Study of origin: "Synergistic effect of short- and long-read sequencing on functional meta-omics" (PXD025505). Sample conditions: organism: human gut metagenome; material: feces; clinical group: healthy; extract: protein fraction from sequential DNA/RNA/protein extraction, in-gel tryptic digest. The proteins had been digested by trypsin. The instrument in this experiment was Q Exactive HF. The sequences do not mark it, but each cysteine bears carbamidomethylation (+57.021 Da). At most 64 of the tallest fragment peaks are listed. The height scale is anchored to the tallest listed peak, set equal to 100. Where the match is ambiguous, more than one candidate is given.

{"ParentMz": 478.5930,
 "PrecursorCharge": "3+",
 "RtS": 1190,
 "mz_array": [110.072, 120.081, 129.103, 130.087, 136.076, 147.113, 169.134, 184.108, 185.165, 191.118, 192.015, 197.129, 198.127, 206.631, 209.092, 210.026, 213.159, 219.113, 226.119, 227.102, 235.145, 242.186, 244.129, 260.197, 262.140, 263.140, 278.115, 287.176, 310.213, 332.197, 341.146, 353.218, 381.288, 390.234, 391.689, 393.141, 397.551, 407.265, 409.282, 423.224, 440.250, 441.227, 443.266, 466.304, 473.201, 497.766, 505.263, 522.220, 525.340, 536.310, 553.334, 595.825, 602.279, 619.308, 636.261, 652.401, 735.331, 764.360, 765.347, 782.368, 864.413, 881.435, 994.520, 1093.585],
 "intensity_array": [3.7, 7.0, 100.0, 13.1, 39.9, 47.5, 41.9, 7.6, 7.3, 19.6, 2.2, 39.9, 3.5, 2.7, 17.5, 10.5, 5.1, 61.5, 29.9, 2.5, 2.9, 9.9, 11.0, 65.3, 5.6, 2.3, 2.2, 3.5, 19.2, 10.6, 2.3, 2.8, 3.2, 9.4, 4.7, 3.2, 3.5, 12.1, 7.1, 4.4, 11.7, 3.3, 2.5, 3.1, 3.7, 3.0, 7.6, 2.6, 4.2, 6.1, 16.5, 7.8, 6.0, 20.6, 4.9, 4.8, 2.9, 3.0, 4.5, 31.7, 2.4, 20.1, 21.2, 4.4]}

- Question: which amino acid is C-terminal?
  Lysine [K].

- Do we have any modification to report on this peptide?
  Modifications to report: none.

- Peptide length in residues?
  12 amino acid residues.

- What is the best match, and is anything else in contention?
  DKPVIVYNDKDK, probability 99%

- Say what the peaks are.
  129.103 = y1-H2O, 130.087 = y1-NH3, 136.076 = imm(Y), 147.113 = y1, 169.134 = PV-CO internal, 185.165 = VI-CO internal, 197.129 = PV internal, 213.159 = VI internal, 226.119 = b2-H2O, 227.102 = b2-NH3, 235.145 = VY-CO internal, 244.129 = b2, 262.140 = y2, 263.140 = VY internal, 278.115 = YN internal, 310.213 = PVI internal, 390.234 = y3, 391.689 = y6^2, 393.141 = YND internal, 397.551 = y10^3, 409.282 = PVIV internal, 423.224 = b4-NH3, 440.250 = b4, 441.227 = y7^2, 473.201 = NDKD internal, 497.766 = y8^2, 505.263 = y4, 525.340 = a5, 536.310 = b5-NH3, 553.334 = b5, 595.825 = y10^2, 602.279 = y5-NH3, 619.308 = y5, 652.401 = b6, 764.360 = y6-H2O, 765.347 = y6-NH3, 782.368 = y6, 864.413 = y7-NH3, 881.435 = y7, 994.520 = y8, 1093.585 = y9